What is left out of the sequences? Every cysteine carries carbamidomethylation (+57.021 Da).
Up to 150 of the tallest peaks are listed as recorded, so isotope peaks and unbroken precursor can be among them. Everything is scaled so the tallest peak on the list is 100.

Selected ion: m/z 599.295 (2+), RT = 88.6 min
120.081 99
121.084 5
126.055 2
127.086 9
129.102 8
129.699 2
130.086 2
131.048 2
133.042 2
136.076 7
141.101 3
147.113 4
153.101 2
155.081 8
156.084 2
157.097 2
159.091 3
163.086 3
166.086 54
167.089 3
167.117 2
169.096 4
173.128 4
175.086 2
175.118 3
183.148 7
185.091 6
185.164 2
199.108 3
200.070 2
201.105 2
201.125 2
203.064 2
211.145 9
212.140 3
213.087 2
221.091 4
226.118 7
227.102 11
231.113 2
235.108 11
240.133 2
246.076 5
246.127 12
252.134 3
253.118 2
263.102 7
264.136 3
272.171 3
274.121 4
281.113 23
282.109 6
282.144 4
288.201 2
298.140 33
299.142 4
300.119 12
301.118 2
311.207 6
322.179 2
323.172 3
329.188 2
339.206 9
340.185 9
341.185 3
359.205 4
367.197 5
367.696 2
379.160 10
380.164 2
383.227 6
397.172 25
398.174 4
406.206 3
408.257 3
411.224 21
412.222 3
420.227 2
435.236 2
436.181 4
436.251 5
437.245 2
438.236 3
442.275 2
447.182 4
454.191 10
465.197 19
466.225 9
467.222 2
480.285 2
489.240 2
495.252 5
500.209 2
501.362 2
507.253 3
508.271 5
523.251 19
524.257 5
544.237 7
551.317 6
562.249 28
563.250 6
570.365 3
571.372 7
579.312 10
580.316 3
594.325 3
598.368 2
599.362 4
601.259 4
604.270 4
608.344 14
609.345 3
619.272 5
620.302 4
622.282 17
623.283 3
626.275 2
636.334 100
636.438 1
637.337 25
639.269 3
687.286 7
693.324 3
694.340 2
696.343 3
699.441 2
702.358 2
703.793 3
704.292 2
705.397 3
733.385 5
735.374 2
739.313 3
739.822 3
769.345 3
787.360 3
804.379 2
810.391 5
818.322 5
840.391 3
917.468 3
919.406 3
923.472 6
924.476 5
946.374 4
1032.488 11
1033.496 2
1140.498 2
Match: IPEAPAGPPSDF 0.99
Explained intensity: 67%; Backbone bonds with an ion: 9 of 11; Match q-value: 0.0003; Stretches of unproven order: I1-P2, P9-S10
Assignments: 120.081 Imm-F, 121.084 Imm-F 13C, 127.086 int GP-CO, 141.101 int AP-CO, 155.081 int GP, 156.084 int GP 13C, 157.097 int PS-CO, 166.086 y1, 167.089 y1 13C, 169.096 int AP, 183.148 a2, 185.091 int PS, 199.108 int PE-CO, 203.064 int SD, 211.145 b2, 226.118 int PAG, 227.102 int PE, 240.133 int APA, 252.134 int GPP, 263.102 y2-H2O, 264.136 int PPS-H2O, 281.113 y2, 282.109 int PSD-H2O, 282.144 int PPS, 298.140 int PEA, 299.142 int PEA 13C, 300.119 int PSD, 322.179 b3-H2O, 323.172 int PAGP, 340.185 b3, 341.185 b3 13C, 383.227 a4, 397.172 int PPSD, 398.174 int PPSD 13C, 411.224 b4, 447.182 y4-H2O, 465.197 y4, 466.225 int PEAPA, 507.253 int PAGPPS, 508.271 b5, 523.251 int PEAPAG, 524.257 int PEAPAG 13C, 544.237 y5-H2O, 551.317 a6, 562.249 y5, 563.250 y5 13C, 579.312 b6, 580.316 b6 13C, 601.259 y6-H2O, 619.272 y6, 636.334 b7, 637.337 b7 13C, 733.385 b8, 769.345 y8-H2O, 787.360 y8, 840.391 y9-H2O, 917.468 b10, 1032.488 b11, 1033.496 b11 13C

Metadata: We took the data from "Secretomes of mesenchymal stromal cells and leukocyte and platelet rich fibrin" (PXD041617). The sample analysed here came from Homo sapiens. Experimental condition: material: L-PRF conditioned medium; extract: conditioned medium, 3 kDa ultrafiltration. Enzymatic digestion was performed using trypsin. Recorded with HCD fragmentation (instrument: LTQ Orbitrap Elite).